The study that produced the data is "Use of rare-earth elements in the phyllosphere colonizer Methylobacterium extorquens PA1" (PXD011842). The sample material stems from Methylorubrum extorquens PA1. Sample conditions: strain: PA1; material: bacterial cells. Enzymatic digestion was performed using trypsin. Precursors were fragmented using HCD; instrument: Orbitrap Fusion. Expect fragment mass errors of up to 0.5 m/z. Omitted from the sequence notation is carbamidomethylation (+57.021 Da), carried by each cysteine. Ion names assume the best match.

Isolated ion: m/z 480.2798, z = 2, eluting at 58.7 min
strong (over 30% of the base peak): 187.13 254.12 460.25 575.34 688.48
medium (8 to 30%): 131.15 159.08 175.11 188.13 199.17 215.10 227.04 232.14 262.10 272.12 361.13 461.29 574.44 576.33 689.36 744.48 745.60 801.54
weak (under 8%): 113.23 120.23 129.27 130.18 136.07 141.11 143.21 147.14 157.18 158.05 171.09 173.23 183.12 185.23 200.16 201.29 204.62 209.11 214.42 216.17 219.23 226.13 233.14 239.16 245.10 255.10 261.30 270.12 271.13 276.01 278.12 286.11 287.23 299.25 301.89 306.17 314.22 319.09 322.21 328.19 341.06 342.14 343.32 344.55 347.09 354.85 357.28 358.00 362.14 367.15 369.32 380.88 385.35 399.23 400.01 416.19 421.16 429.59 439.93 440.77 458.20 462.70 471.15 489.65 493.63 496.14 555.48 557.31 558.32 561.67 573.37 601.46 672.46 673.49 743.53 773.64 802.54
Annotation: 131.15 (a2) | 141.11 (b2-H2O) | 159.08 (b2) | 175.11 (y1) | 245.10 (y2-NH3) | 254.12 (b3-H2O) | 262.10 (y2) | 272.12 (b3) | 361.13 (y3) | 362.14 (y3 13C) | 460.25 (y4) | 461.29 (y4 13C) | 557.31 (y5-H2O) | 575.34 (y5) | 576.33 (y5 13C) | 688.48 (y6) | 689.36 (y6 13C) | 801.54 (y7) | 802.54 (y7 13C)
Assignment: GTLLDVVSR (confidence 99%)
Monoisotopic mass: 958.5447 Da | Precursor mass error: +0.3 ppm | Matched intensity: 50% | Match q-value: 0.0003 | Organism: Methylorubrum extorquens | Precursor neutral mass: 958.545 Da | Order not shown by the fragments: G1-T2